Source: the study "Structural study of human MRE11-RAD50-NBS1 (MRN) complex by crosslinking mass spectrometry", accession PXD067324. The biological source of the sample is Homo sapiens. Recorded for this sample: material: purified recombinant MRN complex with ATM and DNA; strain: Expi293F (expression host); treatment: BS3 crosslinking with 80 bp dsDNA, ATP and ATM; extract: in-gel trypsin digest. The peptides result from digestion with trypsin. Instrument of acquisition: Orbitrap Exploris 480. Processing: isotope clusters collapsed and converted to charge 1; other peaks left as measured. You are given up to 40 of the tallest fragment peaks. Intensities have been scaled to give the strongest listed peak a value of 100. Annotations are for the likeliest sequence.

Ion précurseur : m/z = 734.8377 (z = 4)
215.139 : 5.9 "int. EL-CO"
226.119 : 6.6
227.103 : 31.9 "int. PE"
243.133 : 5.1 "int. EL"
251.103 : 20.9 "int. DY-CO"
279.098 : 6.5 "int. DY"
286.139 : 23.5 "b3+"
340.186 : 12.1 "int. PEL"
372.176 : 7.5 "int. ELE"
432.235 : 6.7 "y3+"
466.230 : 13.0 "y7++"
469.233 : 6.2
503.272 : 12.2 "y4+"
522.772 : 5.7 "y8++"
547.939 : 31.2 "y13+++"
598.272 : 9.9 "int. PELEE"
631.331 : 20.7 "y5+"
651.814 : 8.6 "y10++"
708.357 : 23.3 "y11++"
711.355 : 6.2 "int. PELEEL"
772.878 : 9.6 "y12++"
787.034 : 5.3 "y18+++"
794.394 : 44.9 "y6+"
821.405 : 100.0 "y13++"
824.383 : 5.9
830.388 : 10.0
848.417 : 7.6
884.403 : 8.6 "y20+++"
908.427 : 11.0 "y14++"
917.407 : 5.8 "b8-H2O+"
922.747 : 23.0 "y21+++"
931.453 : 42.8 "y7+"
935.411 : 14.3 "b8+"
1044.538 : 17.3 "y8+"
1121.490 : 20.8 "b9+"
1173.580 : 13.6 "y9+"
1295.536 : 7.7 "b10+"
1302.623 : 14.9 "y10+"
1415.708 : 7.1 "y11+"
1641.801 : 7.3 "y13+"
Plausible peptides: {"GLDYENKDWC[+71.0371]PELEELHYQAAWR": "fairly high, 90%"}
Molecular formula: C132H186N34O41S | Calculated monoisotopic mass: 2935.3235 Da | Precursor mass error: -0.6 ppm | Bond coverage: 16 of 22 | Source protein: Serine-protein kinase ATM (ATM, Q13315) | Protein positions: 2083-2105 | Protein's organism: Homo sapiens